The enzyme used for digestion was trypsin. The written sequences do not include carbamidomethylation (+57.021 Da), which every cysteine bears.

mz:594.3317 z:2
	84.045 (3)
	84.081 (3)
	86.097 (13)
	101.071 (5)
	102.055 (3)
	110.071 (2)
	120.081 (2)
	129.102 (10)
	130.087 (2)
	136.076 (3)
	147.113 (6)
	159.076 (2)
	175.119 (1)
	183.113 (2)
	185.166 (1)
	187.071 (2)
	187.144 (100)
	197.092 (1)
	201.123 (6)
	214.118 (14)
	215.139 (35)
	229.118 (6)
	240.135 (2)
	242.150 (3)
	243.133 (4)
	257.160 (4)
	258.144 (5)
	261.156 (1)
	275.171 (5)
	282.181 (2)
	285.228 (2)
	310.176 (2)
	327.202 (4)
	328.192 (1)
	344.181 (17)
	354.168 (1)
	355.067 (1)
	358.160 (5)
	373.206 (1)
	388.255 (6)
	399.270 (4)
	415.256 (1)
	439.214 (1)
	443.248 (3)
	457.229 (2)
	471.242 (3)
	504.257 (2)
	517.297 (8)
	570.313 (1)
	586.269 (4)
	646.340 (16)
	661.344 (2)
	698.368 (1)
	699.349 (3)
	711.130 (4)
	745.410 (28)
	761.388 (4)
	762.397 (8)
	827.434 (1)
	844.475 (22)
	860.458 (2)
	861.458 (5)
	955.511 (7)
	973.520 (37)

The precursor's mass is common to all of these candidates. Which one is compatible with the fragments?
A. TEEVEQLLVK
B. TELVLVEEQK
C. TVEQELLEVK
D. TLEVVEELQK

Candidate D.

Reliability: secure, 99%
Peaks accounted for: 147.113 [y_1 +K]; 275.171 [y_2 +Q]; 388.255 [y_3 +L]; 517.297 [y_4 +E]; 646.340 [y_5 +E]; 745.410 [y_6 +V]; 373.206 [y_6++]; 844.475 [y_7 +V]; 973.520 [y_8 +E]; 215.139 [b_2 +TL]; 344.181 [b_3 +E]; 443.248 [b_4 +V]; 129.102 [y_1-H2O]; 130.087 [y_1-NH3]; 257.160 [y_2-H2O]; 258.144 [y_2-NH3]; 955.511 [y_8-H2O]; 187.144 [a_2]; 415.256 [a_4]; 201.123 [int(EV-CO)]; 229.118 [int(EV)]; 242.150 [int(LQ)]; 243.133 [int(LE)]; 358.160 [int(VEE)]; 457.229 [int(EVVE)]; 471.242 [int(VEEL)]; 84.045 [imm(E-H2O)]; 84.081 [imm(K-NH3)]; 86.097 [imm(L/I)]; 101.071 [imm(Q)]; 102.055 [imm(E)]
Likely co-fragmented peptide: VNIVTGVGWNK, 2+, precursor 593.83. Ions: 214.118 [b_2]; 261.156 [y_2]; 327.202 [b_3]; 504.257 [y_4]; 761.388 [y_7]; 860.458 [y_8]